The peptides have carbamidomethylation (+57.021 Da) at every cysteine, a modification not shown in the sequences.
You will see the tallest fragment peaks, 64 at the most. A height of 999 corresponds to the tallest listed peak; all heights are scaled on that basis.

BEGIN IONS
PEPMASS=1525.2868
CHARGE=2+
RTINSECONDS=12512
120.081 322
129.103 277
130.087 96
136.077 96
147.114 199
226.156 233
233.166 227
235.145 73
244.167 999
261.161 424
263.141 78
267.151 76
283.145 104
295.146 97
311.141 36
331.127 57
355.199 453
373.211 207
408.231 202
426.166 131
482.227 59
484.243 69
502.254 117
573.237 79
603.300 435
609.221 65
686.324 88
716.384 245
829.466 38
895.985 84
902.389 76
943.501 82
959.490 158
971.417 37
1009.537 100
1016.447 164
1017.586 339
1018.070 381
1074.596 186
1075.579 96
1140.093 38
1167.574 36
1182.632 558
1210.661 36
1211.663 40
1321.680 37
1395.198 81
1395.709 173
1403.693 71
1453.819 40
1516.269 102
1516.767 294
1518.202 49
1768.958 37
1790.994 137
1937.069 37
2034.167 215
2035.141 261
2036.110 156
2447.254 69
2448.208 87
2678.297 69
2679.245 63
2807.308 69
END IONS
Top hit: IFFYDSENPPASEVLRIQNILTEEPK
Estimated confidence: secure
Elemental formula: C139H213N33O44
Cleavages seen: 16 of 25
From protein: Serum paraoxonase/arylesterase 1 (PON1, P27169)
Species: Homo sapiens
Observed mass: 3048.559 Da
Stretches of unproven order: I1-F2, Y4-D5, S6-E7, P10-A11, S12-V14, L15-Q18
Annotated peaks: imm. F at 120.081, y1-H2O at 129.103, y1-NH3 at 130.087, imm. Y at 136.077, y1 at 147.114, y2-H2O at 226.156, a2 at 233.166, y2 at 244.167, b2 at 261.161, internal-FF-CO at 267.151, internal-FY-CO at 283.145, internal-FF at 295.146, internal-FY at 311.141, internal-SEN at 331.127, y3-H2O at 355.199, y3 at 373.211, b3 at 408.231, internal-FYD at 426.166, internal-PPASE at 482.227, y4-H2O at 484.243, y4 at 502.254, internal-FFYD at 573.237, y5 at 603.300, b5 at 686.324, y6 at 716.384, y7 at 829.466, b7 at 902.389, y8 at 943.501, b8 at 1016.447, y19²⁺ at 1074.596, b20²⁺ at 1167.574, y21²⁺ at 1182.632, y23²⁺ at 1321.680, y24²⁺ at 1395.198, y24²⁺+i at 1395.709, b24²⁺ at 1403.693, y12 at 1453.819, precursor-H2O²⁺ at 1516.269, precursor-NH3²⁺ at 1516.767, y15 at 1768.958, y17 at 1937.069, b21 at 2447.254

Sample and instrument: Taxon: Homo sapiens. Conditions of this sample: method: Q Exactive, LC-MS/MS. The proteins had been digested by trypsin. MS2 fragmentation method: HCD.